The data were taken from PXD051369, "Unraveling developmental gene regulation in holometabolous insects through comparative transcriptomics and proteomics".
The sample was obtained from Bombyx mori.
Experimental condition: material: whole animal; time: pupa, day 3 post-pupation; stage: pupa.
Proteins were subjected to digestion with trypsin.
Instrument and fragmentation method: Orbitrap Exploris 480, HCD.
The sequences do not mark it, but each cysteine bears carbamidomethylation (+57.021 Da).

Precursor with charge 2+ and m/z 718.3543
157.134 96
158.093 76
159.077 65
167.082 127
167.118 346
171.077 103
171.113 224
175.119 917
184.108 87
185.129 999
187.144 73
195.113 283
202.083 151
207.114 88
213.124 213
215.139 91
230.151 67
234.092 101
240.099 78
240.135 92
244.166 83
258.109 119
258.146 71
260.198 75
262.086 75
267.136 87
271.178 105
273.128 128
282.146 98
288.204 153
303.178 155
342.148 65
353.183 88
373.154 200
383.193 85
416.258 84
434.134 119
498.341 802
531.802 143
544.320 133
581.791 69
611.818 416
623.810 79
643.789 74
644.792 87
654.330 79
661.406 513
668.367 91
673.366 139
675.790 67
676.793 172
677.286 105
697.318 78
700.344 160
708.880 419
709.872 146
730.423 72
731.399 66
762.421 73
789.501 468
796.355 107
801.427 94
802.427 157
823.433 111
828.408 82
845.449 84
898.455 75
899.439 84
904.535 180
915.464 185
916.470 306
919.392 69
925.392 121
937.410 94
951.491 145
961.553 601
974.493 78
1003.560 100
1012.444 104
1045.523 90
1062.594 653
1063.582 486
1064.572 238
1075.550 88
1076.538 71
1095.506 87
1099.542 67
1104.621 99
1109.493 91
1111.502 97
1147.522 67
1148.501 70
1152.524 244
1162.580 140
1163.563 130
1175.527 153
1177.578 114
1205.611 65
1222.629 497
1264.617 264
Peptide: LAVGGLEEEAEYR 90%
Mods: none | Molecular formula: C62H98N16O23 | Error: -3.5 ppm | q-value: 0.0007 | Residues whose order the peaks leave open: L1-A2, G5-L6, A10-Y12
Interpreted peaks: 185.129 (b2), 175.119 (y1), 167.118 (b2-H2O), 1152.524 (y10), 925.392 (y7), 796.355 (y6), 157.134 (a2), 1095.506 (y9), 158.093 (y1-NH3), 898.455 (b9)